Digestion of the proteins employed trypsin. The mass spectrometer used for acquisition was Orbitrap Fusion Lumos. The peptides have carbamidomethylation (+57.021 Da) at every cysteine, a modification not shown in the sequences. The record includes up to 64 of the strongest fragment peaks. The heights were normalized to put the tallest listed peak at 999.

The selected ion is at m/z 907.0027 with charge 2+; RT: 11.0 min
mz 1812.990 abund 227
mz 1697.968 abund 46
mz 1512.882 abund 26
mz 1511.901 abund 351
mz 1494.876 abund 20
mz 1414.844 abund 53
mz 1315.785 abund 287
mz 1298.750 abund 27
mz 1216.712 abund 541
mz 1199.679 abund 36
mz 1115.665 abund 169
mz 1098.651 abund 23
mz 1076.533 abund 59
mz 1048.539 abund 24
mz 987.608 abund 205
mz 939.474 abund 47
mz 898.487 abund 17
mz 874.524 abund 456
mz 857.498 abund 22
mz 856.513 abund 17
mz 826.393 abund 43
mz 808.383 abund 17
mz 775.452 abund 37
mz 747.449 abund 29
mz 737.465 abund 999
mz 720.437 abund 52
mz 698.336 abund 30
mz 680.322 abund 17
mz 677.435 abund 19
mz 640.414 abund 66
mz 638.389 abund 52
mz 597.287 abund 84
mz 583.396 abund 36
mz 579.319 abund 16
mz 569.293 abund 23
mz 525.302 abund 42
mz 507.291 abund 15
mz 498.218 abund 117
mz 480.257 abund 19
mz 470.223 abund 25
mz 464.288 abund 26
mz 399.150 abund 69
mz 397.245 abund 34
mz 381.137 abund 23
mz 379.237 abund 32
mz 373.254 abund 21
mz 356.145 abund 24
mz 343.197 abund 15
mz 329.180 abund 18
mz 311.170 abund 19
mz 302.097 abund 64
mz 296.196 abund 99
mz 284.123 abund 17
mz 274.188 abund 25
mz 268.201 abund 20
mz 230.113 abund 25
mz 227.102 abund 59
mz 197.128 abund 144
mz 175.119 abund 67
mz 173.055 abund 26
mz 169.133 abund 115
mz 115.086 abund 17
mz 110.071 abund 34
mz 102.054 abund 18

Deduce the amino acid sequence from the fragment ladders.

Neutral mass 1811.991 Da (precursor m/z 907.0027, 2+).

The y ions, taken from the C-terminus, build up from water plus a proton (19.018):
y1 175.119: +156.101 = R
y2 274.188: +99.069 = V
y3 373.254: +99.066 = V
y5 583.396: +210.142 = maybe L/I + P; order not shown
y6 640.414: +57.018 = G
y7 737.465: +97.051 = P
y8 874.524: +137.059 = H
y9 987.608: +113.084 = L/I
y10 1115.665: +128.057 = Q
y11 1216.712: +101.047 = T
y12 1315.785: +99.073 = V
y13 1414.844: +99.059 = V
y14 1511.901: +97.057 = P
y ion 1697.968: +186.067 = maybe W, or A + D, or E + G; order not shown
Remaining mass between the last y ion and MH+: 115.03 = D

b-ion ladder, read starting at the N-terminus, from a single proton (1.007):
b2 173.055: +172.048 = maybe D + G; order not shown
b3 302.097: +129.042 = E
b4 399.150: +97.053 = P
b5 498.218: +99.068 = V
b6 597.287: +99.069 = V
b7 698.336: +101.049 = T
b8 826.393: +128.057 = Q
b9 939.474: +113.081 = L/I
b10 1076.533: +137.059 = H

b 173.055 plus y 1697.968 differs from the neutral mass plus two protons by 57.02 = G

Sequence with mass gaps: DGEPVVTQLHPG<gap 210.142>VVR. L is written for L/I.

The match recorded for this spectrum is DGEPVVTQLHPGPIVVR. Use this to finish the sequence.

PI weighs 210.137, for the gap of 210.142.
The peptide's calculated mass is 1811.989 Da.

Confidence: near certain, 99%
Fragment annotation:
175.119 → y1
274.188 → y2
373.254 → y3
583.396 → y5
640.414 → y6
737.465 → y7
874.524 → y8
987.608 → y9
1115.665 → y10
1216.712 → y11
1315.785 → y12
1414.844 → y13
1511.901 → y14
1697.968 → y16
173.055 → b2
302.097 → b3
399.150 → b4
498.218 → b5
597.287 → b6
698.336 → b7
826.393 → b8
939.474 → b9
1076.533 → b10
720.437 → y7-NH3
857.498 → y8-NH3
1199.679 → y11-NH3
1298.750 → y12-NH3
1494.876 → y14-NH3
747.449 → y14-H2O 2+
381.137 → b4-H2O
680.322 → b7-H2O
808.383 → b8-H2O
470.223 → a5
569.293 → a6
1048.539 → a10
898.487 → precursor-NH3 2+
1812.990 → precursor
169.133 → internal PV-CO
197.128 → internal PV
227.102 → internal EP
230.113 → internal TQ
284.123 → internal GEP
296.196 → internal PVV
311.170 → internal VTQ-H2O
329.180 → internal VTQ
343.197 → internal TQL
397.245 → internal PVVT
464.288 → internal PGPIV
480.257 → internal TQLH
525.302 → internal PVVTQ
638.389 → internal PVVTQL
102.054 → Imm-E
110.071 → Imm-H